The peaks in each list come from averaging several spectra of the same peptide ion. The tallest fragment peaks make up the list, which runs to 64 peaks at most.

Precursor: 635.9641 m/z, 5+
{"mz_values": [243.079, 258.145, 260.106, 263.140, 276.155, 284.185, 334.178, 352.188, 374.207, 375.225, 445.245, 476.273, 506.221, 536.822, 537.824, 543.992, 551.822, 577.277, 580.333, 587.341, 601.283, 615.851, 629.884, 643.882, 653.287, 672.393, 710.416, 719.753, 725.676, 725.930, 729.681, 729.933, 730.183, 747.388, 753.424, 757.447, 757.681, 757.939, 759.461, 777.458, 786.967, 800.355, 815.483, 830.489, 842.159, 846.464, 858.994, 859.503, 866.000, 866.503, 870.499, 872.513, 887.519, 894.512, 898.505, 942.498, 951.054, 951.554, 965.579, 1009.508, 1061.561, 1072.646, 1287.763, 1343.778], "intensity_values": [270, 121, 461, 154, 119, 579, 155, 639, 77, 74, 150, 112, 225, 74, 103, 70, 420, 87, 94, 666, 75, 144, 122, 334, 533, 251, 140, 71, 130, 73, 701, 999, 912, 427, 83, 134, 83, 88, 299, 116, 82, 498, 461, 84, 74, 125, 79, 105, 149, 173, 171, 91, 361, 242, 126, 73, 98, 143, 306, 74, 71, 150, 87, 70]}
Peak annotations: 243.079: b2-NH3, 258.145: y2-H2O, 260.106: b2, 276.155: y2, 375.225: y3, 476.273: y4, 759.461: y7, 870.499: y8-NH3, 872.513: y15^2+, 887.519: y8
Proposed peptide: MQPGITLRDLVHAIPLYAIK[Carboxymethyl]QGLLTVEK
Confidence in the match: highly likely, 90%
Mods: carboxymethylation on K20 | Chemical formula: C145H243N37O40S | Matched intensity: 15% | Order not fixed by the main ion series: M1-Q2, P3-A13, I14-K20, G22-L24, E27-K28

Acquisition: Sample organism: Escherichia coli. Acquired with HCD fragmentation.